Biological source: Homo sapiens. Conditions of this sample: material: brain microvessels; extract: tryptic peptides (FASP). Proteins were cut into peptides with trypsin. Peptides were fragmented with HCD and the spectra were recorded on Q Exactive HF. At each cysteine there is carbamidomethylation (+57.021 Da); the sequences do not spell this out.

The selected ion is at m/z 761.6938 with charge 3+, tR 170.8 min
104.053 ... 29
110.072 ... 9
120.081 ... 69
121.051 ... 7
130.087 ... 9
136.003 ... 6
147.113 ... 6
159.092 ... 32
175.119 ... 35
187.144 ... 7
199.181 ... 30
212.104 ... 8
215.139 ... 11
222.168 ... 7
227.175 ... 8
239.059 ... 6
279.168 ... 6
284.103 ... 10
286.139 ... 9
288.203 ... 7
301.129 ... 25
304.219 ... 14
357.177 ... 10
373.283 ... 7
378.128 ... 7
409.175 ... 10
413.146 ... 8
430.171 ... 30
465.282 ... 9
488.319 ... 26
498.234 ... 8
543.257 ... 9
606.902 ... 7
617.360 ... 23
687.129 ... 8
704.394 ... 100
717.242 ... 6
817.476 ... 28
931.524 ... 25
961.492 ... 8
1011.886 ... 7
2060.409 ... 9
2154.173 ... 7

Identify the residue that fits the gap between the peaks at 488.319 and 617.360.
The peaks are 129.041 apart, matching glutamate (E) with residue mass 129.043.

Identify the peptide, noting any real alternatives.
WNEIVDSFDDMNLSESLLR [0.99]

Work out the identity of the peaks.
704.394  y6
120.081  immonium F
175.119  y1
159.092  immonium W
430.171  b3
199.181  internal LL-CO
104.053  immonium M
817.476  y7
488.319  y4
931.524  y8
301.129  b2
617.360  y5
357.177  internal NEI
284.103  b2-NH3
543.257  b4
227.175  internal LL
413.146  b3-NH3
288.203  y2
378.128  internal FDD